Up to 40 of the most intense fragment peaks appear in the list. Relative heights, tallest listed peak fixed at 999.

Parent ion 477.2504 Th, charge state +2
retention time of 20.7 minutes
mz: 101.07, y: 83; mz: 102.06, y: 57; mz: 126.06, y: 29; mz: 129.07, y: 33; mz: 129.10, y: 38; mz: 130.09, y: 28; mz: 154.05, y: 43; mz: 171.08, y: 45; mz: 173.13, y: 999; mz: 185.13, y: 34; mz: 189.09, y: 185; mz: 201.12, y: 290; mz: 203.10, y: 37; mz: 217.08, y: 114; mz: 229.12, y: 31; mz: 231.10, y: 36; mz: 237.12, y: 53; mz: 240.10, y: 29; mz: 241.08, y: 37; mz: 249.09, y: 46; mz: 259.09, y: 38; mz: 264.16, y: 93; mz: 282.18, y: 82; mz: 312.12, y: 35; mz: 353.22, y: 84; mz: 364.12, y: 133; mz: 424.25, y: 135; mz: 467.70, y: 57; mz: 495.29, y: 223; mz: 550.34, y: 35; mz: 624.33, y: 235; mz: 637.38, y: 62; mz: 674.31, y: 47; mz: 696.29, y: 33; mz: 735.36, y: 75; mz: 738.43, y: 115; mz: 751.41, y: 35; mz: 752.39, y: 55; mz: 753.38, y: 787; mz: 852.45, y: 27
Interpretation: TVEEAAAPR(+10) (99%)
Molecular formula: C33[13C]6H66N8[15N]4O15
Calculated mass: 952.4853 Da
Mass error: +1.0 ppm
Backbone bonds with an ion: 8 of 8
From protein: Calcium/calmodulin-dependent protein kinase type IV (CAMK4, Q16566)
Protein positions: 443-451
Matched peaks:
173.13  a2
753.38  y7
201.12  b2
624.33  y6
495.29  y5
424.25  y4
353.22  y3
282.18  y2
735.36  y7-H2O
102.06  E immonium
259.09  int(EE)
241.08  int(EE-H2O)
231.10  int(EE-CO)
185.13  y1
229.12  int(VE)
852.45  y8

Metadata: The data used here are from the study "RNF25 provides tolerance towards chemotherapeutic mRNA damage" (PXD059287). The sample was prepared from Homo sapiens. SILAC HAP1 lysates (RIPA, 500 mM NaCl, sonication) pooled 1:1:1, acetone precipitated, trypsin digested; diGly antibody or TiO2 enrichment, SCX fractionation, StageTips; nanoLC C18 55 cm, DDA top15 HCD on Orbitrap. Conditions of this sample: strain: HAP1; material: cells; dose: 5 µM; time: 4 hours; extract: diGly (ubiquitin remnant) peptide enrichment. Proteins were digested with trypsin. The spectra come from Q Exactive Plus, and fragmentation was by HCD.